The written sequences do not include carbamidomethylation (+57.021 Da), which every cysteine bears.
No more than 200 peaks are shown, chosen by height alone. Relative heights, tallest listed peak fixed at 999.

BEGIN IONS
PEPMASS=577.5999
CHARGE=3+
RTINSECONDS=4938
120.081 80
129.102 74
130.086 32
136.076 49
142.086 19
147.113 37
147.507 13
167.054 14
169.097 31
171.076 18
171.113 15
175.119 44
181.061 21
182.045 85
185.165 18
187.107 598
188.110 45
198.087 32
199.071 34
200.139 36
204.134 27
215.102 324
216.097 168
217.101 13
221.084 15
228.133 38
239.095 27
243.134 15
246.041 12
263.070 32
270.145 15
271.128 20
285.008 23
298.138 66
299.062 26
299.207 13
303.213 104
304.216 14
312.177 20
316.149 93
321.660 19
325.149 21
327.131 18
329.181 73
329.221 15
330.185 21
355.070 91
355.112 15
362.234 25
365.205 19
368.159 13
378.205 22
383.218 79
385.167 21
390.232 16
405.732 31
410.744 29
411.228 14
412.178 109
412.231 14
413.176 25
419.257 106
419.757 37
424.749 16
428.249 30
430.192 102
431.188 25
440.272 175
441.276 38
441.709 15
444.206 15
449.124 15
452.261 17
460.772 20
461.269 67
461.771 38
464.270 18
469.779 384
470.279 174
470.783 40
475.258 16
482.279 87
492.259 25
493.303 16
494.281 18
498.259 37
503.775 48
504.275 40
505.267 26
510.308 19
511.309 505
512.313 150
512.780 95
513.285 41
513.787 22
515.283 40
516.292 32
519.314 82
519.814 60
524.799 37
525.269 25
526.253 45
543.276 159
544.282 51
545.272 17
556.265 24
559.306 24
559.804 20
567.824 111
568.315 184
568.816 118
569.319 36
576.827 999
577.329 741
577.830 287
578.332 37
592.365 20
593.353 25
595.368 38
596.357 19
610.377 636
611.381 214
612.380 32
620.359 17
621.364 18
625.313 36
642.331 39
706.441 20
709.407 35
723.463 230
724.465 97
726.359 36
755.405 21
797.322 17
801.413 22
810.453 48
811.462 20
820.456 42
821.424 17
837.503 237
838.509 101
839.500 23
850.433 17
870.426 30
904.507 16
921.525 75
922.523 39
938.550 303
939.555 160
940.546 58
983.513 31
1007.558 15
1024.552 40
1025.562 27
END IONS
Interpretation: DM[+15.9949]QDELLDLHDSVGK (fairly confident)
Modifications: oxidation on M2; Share of listed intensity explained: 10%; Bond coverage: 9 of 14; Species: Bacillus atrophaeus; Neutral mass: 1729.778 Da
Peaks accounted for: y1+ at 147.113; y2+ at 204.134; y4+ at 390.232; y5+ at 505.267; y6++ at 321.660; y7+ at 755.405; y7++ at 378.205; y8+ at 870.426; y9+ at 983.513; y9++ at 492.259; b2+ at 263.070; y1-H2O+ at 129.102; y1-NH3+ at 130.086; y2-NH3+ at 187.107; y13-NH3++ at 726.359; b2-CH4SO+ at 199.071; b3-CH4SO+ at 327.131; precursor-CH4SO+++ at 556.265; y2-NH3+ isotope at 188.110

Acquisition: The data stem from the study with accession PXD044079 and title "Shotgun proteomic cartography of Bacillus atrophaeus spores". The biological source of the sample is Bacillus atrophaeus ATCC 9372. Sample details: strain: ATCC 9372; material: spores; extract: SDS-PAGE single band, trypsin digest. Digestion of the proteins employed trypsin. What were the spectra measured on? Q Exactive HF.